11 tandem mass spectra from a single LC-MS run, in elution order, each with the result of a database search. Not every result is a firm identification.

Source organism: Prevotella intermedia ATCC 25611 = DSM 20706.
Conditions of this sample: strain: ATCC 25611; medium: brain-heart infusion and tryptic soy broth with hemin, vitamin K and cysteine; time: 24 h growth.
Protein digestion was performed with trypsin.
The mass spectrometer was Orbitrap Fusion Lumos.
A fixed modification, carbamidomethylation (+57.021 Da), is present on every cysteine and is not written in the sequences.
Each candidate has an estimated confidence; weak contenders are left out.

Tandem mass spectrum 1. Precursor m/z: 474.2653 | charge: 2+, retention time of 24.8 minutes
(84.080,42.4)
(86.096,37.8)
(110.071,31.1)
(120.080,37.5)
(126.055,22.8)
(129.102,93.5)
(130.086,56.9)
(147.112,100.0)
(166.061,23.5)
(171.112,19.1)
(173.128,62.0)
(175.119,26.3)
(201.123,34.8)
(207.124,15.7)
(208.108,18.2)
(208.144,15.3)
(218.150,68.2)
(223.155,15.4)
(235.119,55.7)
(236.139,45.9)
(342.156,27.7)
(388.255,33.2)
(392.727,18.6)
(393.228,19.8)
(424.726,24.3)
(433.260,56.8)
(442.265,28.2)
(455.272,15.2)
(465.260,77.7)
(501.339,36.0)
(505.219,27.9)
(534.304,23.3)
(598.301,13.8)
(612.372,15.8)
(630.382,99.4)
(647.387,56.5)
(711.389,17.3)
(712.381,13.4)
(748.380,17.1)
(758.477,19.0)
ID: [Acetyl]-M[Oxidation]KELGLAK
Reliability: 90%
Interpreted peaks: y1 = 147.112, y2 = 218.150, y4 = 388.255, y5 = 501.339, y6 = 630.382, y7 = 758.477, y1-18 = 129.102, y1-17 = 130.086, y2-17 = 201.123, y6-18 = 612.372, parent-64^2+ = 442.265, parent-18^2+ = 465.260, internal-LG = 171.112, imm K-17 = 84.080, imm L/I = 86.096

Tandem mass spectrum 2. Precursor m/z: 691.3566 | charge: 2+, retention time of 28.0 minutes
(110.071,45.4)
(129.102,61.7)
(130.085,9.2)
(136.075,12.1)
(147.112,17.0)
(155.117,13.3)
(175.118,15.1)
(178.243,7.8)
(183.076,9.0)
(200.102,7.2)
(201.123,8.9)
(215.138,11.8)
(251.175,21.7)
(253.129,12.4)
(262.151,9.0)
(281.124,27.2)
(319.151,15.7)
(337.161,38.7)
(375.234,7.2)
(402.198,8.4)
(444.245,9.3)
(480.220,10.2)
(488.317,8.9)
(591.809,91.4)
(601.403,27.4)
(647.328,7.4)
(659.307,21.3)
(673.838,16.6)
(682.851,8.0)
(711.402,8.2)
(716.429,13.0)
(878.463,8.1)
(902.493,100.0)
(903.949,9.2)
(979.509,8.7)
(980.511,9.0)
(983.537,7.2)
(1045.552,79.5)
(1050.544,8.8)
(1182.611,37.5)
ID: AQHE[Methyl]GEDIIISR
Reliability: 90%
Interpreted peaks: y1 = 175.118, y2 = 262.151, y3 = 375.234, y4 = 488.317, y5 = 601.403, y6 = 716.429, y8 = 902.493, y9 = 1045.552, y10 = 1182.611, y10^2+ = 591.809, b2 = 200.102, b3 = 337.161, b4 = 480.220, y11-17^2+ = 647.328, b2-17 = 183.076, b3-18 = 319.151, internal-IS = 201.123, internal-HE[Methyl]-28 = 253.129, internal-HE[Methyl] = 281.124, imm H = 110.071

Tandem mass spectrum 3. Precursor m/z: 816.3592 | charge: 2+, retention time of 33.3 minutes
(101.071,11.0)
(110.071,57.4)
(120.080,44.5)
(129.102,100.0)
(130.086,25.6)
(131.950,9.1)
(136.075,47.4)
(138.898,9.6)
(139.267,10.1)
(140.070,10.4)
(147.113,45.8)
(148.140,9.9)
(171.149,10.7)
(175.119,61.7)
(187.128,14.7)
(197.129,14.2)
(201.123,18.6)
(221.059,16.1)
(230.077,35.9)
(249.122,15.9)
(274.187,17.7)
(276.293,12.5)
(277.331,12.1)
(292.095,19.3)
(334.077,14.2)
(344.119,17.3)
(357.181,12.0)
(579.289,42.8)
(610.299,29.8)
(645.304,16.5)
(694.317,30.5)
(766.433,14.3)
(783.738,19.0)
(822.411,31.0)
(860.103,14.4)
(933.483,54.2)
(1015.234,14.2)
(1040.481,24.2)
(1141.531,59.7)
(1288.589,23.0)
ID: DNNFTW[Dioxidation]KDFQER
Reliability: 90%
Interpreted peaks: y1 = 175.119, y4 = 579.289, y5 = 694.317, y6 = 822.411, y7 = 1040.481, y8 = 1141.531, y9 = 1288.589, b2 = 230.077, b3 = 344.119, imm Q = 101.071, imm F = 120.080

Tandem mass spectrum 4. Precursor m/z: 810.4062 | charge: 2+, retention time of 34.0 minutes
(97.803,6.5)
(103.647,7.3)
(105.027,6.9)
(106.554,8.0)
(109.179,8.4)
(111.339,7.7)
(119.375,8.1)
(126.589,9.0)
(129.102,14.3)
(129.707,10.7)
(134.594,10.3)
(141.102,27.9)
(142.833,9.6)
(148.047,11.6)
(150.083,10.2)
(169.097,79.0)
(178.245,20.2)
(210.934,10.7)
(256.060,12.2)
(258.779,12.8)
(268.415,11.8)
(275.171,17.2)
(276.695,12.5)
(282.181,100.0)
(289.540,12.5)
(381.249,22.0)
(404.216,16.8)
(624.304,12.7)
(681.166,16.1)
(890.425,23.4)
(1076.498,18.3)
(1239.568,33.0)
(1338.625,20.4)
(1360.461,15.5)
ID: [Delta:H(2)C(2)]-AALVYADHYSVEAGK
Reliability: 85%
Interpreted peaks: y3 = 275.171, y4 = 404.216, y8 = 890.425, y10 = 1076.498, y11 = 1239.568, y12 = 1338.625, b2 = 169.097, b3 = 282.181, b4 = 381.249, y1-18 = 129.102, a2 = 141.102

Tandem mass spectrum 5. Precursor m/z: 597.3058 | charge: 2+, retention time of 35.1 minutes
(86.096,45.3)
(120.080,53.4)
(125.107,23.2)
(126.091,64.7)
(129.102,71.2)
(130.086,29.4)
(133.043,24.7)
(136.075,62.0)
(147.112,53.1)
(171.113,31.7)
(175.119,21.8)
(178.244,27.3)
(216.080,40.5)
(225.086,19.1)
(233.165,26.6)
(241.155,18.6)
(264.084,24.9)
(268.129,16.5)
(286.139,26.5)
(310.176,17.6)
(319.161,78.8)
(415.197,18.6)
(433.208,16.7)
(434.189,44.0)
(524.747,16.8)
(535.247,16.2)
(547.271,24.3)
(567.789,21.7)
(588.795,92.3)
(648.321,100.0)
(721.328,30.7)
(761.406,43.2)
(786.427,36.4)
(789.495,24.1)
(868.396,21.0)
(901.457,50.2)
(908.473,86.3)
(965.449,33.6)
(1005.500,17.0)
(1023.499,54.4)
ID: [Acetyl]-KDFITIDGDK
Reliability: 90%
Interpreted peaks: y1 = 147.112, y3 = 319.161, y4 = 434.189, y5 = 547.271, y6 = 648.321, y7 = 761.406, y8 = 908.473, y9 = 1023.499, b1 = 171.113, b2 = 286.139, b3 = 433.208, y1-18 = 129.102, y1-17 = 130.086, b2-18 = 268.129, b3-18 = 415.197, parent-17^2+ = 588.795, imm L/I = 86.096, imm F = 120.080

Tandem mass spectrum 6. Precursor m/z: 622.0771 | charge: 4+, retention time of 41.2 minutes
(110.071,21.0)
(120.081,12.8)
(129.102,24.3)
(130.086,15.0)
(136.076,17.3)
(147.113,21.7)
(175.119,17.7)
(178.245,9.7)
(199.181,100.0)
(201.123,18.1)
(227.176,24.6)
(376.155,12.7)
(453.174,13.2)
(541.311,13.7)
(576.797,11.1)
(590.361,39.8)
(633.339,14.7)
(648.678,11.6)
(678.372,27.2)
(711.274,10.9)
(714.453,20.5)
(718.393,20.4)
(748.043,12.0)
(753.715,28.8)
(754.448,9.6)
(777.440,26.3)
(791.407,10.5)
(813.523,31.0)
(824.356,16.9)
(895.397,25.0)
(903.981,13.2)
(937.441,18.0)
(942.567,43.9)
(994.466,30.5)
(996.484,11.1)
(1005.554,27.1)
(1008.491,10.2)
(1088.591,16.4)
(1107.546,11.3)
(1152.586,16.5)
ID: LIDEAHSNGIAVIM[Oxidation]DIVHSHAVK
Reliability: 99%
Interpreted peaks: y1 = 147.113, y5 = 541.311, y6 = 678.372, y7 = 777.440, y9 = 1005.554, y10 = 1152.586, y10^2+ = 576.797, y11^2+ = 633.339, y13^2+ = 718.393, y17^2+ = 903.981, y18^3+ = 648.678, y21^3+ = 753.715, y22^3+ = 791.407, b2 = 227.176, b9 = 937.441, y1-18 = 129.102, y1-17 = 130.086, y10-64 = 1088.591, a2 = 199.181, internal-IM[Oxidation]D = 376.155, internal-DEAH = 453.174, imm H = 110.071

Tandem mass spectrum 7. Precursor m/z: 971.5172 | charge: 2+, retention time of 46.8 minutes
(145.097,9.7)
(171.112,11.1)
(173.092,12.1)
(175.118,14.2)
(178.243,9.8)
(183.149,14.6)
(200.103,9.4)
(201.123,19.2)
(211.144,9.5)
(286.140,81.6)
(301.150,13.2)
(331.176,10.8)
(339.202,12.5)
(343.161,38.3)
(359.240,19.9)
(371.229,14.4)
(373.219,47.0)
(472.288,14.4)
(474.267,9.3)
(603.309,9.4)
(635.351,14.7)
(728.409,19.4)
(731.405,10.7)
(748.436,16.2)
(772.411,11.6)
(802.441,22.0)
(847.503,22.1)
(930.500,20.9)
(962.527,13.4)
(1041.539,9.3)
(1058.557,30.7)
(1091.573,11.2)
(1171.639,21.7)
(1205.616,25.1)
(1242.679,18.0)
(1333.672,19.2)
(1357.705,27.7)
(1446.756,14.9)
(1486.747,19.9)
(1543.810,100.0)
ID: unidentified

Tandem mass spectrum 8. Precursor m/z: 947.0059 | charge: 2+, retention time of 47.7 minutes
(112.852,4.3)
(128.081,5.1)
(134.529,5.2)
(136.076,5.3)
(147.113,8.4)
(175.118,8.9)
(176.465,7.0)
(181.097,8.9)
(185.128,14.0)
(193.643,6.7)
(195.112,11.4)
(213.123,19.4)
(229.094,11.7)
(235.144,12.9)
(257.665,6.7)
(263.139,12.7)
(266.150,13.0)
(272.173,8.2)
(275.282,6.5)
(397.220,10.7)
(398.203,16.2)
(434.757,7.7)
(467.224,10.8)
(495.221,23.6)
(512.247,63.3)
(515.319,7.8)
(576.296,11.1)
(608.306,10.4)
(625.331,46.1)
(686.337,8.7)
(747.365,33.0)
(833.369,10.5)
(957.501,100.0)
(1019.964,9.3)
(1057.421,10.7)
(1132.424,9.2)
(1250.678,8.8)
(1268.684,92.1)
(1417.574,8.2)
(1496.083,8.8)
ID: [Delta:H(2)C(2)]-VSANNLPTLPIGNSDNLK
Reliability: 35%
Interpreted peaks: y1 = 147.113, y5 = 576.296, y7 = 747.365, y9 = 957.501, y12 = 1268.684, b2 = 213.123, b4 = 398.203, b5 = 512.247, b6 = 625.331, y12-18 = 1250.678, b2-18 = 195.112, b3-18 = 266.150, b5-17 = 495.221, b6-17 = 608.306, a2 = 185.128, internal-NN = 229.094

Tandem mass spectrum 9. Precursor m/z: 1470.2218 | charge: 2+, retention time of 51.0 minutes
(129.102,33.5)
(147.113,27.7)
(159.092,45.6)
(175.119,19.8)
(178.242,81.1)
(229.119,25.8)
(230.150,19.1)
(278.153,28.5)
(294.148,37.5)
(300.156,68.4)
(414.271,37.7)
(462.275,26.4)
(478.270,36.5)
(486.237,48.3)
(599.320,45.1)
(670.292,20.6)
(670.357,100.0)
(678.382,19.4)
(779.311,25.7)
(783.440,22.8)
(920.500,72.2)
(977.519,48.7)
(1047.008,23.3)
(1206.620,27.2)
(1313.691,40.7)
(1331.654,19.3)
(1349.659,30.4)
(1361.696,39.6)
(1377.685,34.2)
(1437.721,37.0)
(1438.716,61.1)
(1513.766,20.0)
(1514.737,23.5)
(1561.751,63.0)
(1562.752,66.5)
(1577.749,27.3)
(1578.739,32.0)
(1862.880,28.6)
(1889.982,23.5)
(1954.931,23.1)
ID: DLAWIALHGPMGSPDPMQTNQSIAIM[Oxidation]K via the M+1 peak
Reliability: 65%
Not ruled out: DLAWIALHGPMGSPDPM[Oxidation]QTNQSIAIMK via the M+1 peak, probability 30%
Interpreted peaks under the best match: y1 = 147.113, y2 = 294.148, y4 = 478.270, y6 = 678.382, y12 = 1377.685, b2 = 229.119, b3 = 300.156, b4 = 486.237, b5 = 599.320, b6 = 670.357, b7 = 783.440, b8 = 920.500, b9 = 977.519, b13 = 1349.659, b15 = 1561.751, y1-18 = 129.102, y2-64 = 230.150, y4-64 = 414.271, y12-64 = 1313.691, y19-64 = 1954.931, b13-18 = 1331.654, parent-64^2+ = 1437.721, internal-PDPMQT = 670.292, imm W = 159.092, b15 isotope = 1562.752

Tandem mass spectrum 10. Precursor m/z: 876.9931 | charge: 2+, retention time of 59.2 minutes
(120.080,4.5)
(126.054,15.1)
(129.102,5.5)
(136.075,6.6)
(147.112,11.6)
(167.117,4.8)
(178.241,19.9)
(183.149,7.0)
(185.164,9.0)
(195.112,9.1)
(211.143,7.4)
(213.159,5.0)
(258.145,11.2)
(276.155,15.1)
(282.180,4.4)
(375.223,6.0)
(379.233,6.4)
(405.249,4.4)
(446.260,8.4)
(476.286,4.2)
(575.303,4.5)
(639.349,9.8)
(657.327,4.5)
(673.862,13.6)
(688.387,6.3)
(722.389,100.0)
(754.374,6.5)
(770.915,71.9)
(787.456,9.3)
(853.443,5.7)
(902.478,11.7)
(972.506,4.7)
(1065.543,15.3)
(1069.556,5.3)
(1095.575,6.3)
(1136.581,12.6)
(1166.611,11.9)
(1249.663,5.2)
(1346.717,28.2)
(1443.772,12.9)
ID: unidentified

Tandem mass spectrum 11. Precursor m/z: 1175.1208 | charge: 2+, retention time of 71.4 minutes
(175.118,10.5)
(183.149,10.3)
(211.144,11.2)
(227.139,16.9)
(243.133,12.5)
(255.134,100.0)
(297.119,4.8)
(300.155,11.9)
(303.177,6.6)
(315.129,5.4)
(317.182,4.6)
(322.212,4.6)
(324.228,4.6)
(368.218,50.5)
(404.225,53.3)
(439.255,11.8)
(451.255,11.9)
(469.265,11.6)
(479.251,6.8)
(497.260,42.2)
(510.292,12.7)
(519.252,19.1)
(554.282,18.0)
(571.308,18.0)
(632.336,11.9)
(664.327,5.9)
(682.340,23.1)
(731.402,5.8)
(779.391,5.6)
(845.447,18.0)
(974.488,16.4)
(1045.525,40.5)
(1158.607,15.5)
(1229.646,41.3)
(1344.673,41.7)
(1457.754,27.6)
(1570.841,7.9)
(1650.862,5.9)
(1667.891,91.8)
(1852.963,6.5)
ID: [Delta:H(2)C(2)]-IDLEGQPIIDAIAENVIDTQR
Reliability: 90%
Interpreted peaks: y1 = 175.118, y2 = 303.177, y3 = 404.225, y4 = 519.252, y5 = 632.336, y6 = 731.402, y7 = 845.447, y8 = 974.488, y9 = 1045.525, y10 = 1158.607, y11 = 1229.646, y12 = 1344.673, y13 = 1457.754, y14 = 1570.841, y15 = 1667.891, y17 = 1852.963, b2 = 255.134, b3 = 368.218, b4 = 497.260, b5 = 554.282, b6 = 682.340, b7 = 779.391, y15-17 = 1650.862, b4-18 = 479.251, b6-18 = 664.327, a2 = 227.139, a4 = 469.265, internal-PI-28 = 183.149, internal-PI = 211.144, internal-LE = 243.133, internal-EGQ-18 = 297.119, internal-LEG = 300.155, internal-EGQ = 315.129, internal-PII = 324.228, internal-PIID = 439.255, internal-PIIDA = 510.292